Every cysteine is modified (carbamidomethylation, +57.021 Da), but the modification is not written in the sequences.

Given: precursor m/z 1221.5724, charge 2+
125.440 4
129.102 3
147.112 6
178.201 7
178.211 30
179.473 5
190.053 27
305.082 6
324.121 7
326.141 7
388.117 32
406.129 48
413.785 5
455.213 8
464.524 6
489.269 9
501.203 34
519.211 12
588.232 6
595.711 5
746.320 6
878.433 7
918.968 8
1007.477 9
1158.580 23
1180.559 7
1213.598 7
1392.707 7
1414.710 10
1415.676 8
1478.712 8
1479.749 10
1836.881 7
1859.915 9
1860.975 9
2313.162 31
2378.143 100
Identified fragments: y1-H2O at 129.10, y1 at 147.11, b1 at 190.05, b2 at 305.08, b3-H2O at 388.12, b3 at 406.13, b4-CH4SO at 455.21, y4 at 489.27, b4-H2O at 501.20, b4 at 519.21, b5-H2O at 588.23, y7 at 878.43, y17++ at 918.97, y8 at 1007.48, y13 at 1478.71, y17 at 1836.88
Match: (+42.01)-M(+15.99)DTLSTGSLSGAQKEELM(+15.99)DQVK
Estimated confidence: 0.90
Other candidates: none
Modified residues: acetylation on the N-terminus, oxidation on M1 and oxidation on M18
Theoretical neutral mass: 2441.1302 Da

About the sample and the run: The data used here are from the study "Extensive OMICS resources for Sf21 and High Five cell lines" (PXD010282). Organisms in this study: Spodoptera frugiperda and Trichoplusia ni. Proteins were cut into peptides with trypsin. Note that fragments of known charge are reported as if singly charged.